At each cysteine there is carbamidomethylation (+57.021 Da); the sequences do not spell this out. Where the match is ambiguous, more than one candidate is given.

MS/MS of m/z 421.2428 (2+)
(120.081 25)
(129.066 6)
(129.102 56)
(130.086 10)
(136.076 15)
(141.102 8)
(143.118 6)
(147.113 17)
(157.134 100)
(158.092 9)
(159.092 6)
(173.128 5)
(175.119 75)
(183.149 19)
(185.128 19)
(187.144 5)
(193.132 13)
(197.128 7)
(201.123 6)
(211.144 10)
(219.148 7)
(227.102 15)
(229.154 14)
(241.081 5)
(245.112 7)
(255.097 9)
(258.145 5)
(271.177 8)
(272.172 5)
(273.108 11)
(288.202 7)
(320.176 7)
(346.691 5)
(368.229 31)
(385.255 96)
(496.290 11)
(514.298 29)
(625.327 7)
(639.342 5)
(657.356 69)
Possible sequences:
* ALE(me)EPIR, probable
Chemical formula: C37H64N10O12
Matched intensity: 70%
Cleavages seen: 5 of 6
Protein: Chaperonin GroEL (groEL, Q73NH7)
Measured neutral mass: 840.471 Da
Marked peaks: y1 (175.119) | y2 (288.202) | y3 (385.255) | y4 (514.298) | y5 (657.356) | b2 (185.128) | y1-NH3 (158.092) | y2-NH3 (271.177) | y3-NH3 (368.229) | y4-H2O (496.290) | y5-H2O (639.342) | y5-H2O 2+ (320.176) | a2 (157.134) | PI-CO internal (183.149) | PI internal (211.144) | EP internal (227.102) | E(me)E-CO internal (245.112) | E(me)E-H2O internal (255.097) | E(me)E internal (273.108)

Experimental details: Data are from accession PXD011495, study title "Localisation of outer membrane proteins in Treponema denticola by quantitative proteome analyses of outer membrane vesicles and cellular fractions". The sample under study is from Treponema denticola ATCC 35405. The sample: strain: ATCC 35405. The digest was prepared with trypsin. The instrument was Q Exactive.